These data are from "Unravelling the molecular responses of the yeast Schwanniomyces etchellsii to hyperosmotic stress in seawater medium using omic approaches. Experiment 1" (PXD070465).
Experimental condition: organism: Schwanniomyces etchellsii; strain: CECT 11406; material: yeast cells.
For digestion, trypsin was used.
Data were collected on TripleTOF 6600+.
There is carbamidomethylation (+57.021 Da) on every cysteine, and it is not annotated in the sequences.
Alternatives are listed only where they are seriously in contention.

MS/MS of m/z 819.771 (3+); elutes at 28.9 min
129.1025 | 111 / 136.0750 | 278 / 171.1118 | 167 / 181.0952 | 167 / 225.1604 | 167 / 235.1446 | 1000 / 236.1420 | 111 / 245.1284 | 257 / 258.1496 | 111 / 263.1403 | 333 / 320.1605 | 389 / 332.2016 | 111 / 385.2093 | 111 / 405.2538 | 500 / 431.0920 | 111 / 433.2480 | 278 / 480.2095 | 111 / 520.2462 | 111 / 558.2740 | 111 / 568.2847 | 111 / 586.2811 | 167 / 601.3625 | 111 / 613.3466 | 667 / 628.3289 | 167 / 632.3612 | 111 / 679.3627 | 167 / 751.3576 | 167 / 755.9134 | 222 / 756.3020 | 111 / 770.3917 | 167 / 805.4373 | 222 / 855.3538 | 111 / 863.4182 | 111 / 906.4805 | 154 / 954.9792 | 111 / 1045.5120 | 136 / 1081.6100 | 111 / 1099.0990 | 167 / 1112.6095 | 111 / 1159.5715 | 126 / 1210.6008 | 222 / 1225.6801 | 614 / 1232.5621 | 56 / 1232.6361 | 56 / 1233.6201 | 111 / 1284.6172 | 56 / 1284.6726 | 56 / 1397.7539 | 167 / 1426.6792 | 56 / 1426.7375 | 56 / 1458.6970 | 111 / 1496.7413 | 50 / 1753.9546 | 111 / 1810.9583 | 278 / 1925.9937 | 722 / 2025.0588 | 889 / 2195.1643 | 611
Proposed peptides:
#1 YVGIVDGSGVLGDPNGLDKAELLR, probability 90%
Modified residues: none
Calculated monoisotopic mass: 2456.2911 Da
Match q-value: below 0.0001
Precursor neutral mass: 2456.291 Da
Residues whose order the peaks leave open: Y1-V2, S8-G9, G12-D13, P14-K19, A20-R24
Peak annotations: Imm-Y (136.0750), internal GI (171.1118), a2 (235.1446), b2-H2O (245.1284), b2 (263.1403), b3 (320.1605), internal GIVD (385.2093), b4 (433.2480), y5 (601.3625), y11++ (613.3466), y14++ (755.9134), y15++ (805.4373), y19-NH3++ (954.9792), y11 (1225.6801), b13 (1232.6361), y13 (1397.7539), b15-NH3 (1426.6792), y17 (1753.9546), y18 (1810.9583), y19 (1925.9937), y20 (2025.0588), y22 (2195.1643)